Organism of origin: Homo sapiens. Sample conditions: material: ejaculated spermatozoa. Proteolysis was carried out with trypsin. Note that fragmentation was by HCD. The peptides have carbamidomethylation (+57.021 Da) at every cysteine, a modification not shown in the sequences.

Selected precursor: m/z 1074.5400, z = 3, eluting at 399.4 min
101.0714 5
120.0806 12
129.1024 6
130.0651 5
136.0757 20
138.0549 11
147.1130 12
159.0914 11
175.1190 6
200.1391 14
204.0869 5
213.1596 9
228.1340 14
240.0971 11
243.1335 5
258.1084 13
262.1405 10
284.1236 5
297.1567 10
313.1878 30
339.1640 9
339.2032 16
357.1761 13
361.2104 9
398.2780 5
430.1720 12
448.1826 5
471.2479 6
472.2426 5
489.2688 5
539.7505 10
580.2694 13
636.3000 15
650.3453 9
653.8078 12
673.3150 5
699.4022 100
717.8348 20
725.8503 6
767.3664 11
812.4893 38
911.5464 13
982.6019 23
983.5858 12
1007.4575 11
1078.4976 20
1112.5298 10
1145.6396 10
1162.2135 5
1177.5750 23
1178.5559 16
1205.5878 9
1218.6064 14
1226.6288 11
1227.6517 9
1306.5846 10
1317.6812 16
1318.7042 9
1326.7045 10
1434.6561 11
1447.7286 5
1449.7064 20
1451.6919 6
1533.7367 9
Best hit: VRYPDFNDAVEQVLEEN(deam)GYAVLPIQVDK (very likely, 95%)
Molecular formula: C145H221N35O48
Precursor error: +1.7 ppm
Explained intensity: 68%
Organism: Homo sapiens
Neutral mass: 3220.598 Da
Peaks accounted for: imm Q (101.0714); b2-NH3++ (120.0806); y1-H2O+ (129.1024); imm Y (136.0757); y1+ (147.1130); int QV-CO (200.1391); int VL (213.1596); int QV (228.1340); int EQ-H2O (240.0971); int LE (243.1335); int EQ (258.1084); y2+ (262.1405); int VEQ-H2O (339.1640); int PIQ (339.2032); int VEQ (357.1761); y3+ (361.2104); int FNDA (448.1826); y4-H2O+ (471.2479); y4-NH3+ (472.2426); y4+ (489.2688); b9++ (539.7505); b10-H2O++ (580.2694); y12-H2O++ (650.3453); b11++ (653.8078); y6+ (699.4022); b12++ (717.8348); b13++ (767.3664); y7+ (812.4893); y8+ (911.5464); y9+ (982.6019); b8+ (1007.4575); b9+ (1078.4976); y10+ (1145.6396); b10+ (1177.5750); b11+ (1306.5846); y12+ (1317.6812); b12+ (1434.6561); b13+ (1533.7367)